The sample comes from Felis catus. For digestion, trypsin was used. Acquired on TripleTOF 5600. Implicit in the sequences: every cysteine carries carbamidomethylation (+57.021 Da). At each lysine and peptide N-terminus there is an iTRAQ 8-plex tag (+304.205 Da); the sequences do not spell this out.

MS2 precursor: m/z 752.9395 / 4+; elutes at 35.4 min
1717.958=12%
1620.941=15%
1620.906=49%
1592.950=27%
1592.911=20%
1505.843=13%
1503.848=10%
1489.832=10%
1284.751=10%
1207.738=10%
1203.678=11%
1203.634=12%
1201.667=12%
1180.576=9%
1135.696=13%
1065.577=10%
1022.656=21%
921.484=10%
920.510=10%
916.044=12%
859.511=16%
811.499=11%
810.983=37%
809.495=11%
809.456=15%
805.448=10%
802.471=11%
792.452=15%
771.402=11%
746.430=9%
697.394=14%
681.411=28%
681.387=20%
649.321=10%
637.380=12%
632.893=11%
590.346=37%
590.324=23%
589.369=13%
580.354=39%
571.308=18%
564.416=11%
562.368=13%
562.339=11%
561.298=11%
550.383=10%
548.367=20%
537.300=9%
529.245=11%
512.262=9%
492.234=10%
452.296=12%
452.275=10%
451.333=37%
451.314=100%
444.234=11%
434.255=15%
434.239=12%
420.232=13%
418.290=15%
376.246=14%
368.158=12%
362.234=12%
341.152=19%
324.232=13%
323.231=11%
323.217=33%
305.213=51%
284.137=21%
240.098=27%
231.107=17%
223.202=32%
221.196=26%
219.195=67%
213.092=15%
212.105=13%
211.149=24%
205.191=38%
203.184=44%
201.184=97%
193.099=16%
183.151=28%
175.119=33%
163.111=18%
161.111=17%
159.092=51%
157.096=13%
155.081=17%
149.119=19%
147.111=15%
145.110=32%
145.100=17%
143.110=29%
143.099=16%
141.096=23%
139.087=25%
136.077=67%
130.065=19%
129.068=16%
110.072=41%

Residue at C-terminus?
Lysine, K.

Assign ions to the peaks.
451.314 [y1], 580.354 [y2], 681.411 [y3], 809.456 [y4], 1065.577 [y6], 362.234 [b1], 590.346 [b3], 1022.656 [b4], 632.893 [b6²⁺], 1620.941 [b9], 810.983 [b9²⁺], 859.511 [b10²⁺], 916.044 [b11²⁺], 792.452 [y4-NH3], 920.510 [y5-NH3], 637.380 [y8-H2O²⁺], 1201.667 [y15-NH3²⁺], 1489.832 [b8-H2O], 802.471 [b9-NH3²⁺], 1592.950 [a9], 305.213 [cleaved tag]

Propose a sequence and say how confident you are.
GLDKLEENLPILQQQTEK (confident, 99%)

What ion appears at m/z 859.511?
The ion at m/z 859.511 is b10²⁺, corresponding to the first 10 residues (GLDKLEENLP), charge 2+.

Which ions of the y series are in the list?
y1, y2, y3, y4 and y6.

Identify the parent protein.
Perilipin (PLIN3, A0ABI8AS21), residues 105 to 122.